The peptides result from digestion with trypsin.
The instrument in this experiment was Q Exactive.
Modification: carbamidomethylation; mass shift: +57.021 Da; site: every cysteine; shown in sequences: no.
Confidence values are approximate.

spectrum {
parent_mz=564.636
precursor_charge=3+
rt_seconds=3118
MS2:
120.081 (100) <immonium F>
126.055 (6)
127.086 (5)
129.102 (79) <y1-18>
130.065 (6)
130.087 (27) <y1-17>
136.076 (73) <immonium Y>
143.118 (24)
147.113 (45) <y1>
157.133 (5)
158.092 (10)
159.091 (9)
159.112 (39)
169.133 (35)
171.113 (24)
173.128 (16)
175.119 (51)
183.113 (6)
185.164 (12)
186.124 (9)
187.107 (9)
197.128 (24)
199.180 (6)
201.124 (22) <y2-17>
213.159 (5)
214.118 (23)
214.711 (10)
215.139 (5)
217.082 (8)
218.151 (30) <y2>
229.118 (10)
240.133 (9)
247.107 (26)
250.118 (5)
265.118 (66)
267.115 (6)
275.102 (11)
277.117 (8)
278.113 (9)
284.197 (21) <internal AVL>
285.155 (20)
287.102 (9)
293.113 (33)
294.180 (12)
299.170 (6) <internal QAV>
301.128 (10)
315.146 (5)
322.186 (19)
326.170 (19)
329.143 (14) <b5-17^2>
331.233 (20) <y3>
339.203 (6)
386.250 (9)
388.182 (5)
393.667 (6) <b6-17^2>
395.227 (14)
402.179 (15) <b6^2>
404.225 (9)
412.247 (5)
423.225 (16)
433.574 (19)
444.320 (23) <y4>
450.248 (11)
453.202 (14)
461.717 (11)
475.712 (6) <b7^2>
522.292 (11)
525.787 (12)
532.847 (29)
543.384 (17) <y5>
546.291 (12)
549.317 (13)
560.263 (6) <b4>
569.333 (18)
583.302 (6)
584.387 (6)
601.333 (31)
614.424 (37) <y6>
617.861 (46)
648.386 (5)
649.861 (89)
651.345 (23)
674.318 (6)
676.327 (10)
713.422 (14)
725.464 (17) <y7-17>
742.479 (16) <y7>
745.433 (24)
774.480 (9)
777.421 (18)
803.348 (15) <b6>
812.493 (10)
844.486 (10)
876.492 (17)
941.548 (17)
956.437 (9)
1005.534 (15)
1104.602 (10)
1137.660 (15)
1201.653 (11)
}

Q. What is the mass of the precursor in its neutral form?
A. The calculation (m/z − 1.00728) × 3 returns 1690.886 Da.

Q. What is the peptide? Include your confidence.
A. KMHYNEFQAVLLAK, 99%

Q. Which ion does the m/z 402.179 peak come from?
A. m/z 402.179 is labelled b6^2, which refers to the first 6 residues (KMHYNE), charge 2+.